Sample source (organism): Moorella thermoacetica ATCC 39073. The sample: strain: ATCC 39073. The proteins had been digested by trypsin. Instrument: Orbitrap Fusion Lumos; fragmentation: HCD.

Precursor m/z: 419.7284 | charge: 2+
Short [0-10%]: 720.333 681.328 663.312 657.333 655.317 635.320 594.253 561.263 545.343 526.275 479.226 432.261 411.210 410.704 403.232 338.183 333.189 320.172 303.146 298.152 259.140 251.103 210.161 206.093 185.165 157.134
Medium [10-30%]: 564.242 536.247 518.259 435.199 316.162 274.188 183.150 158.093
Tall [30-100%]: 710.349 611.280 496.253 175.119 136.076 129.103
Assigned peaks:
- 175.119: y_1
- 333.189: y_3
- 496.253: y_4
- 611.280: y_5
- 710.349: y_6
- 158.093: y_1-NH3
- 259.140: y_2-NH3
- 316.162: y_3-NH3
- 479.226: y_4-NH3
- 594.253: y_5-NH3
- 210.161: b_2-H2O
- 411.210: precursor-NH3(2+)
- 136.076: immonium Y
Likeliest peptide: KVDYGTR
Match probability: 0.90
Molecular formula: C36H59N11O12 | Calculated mass: 837.4345 Da | Precursor error: +9.3 ppm | Bond coverage: 5 of 6 | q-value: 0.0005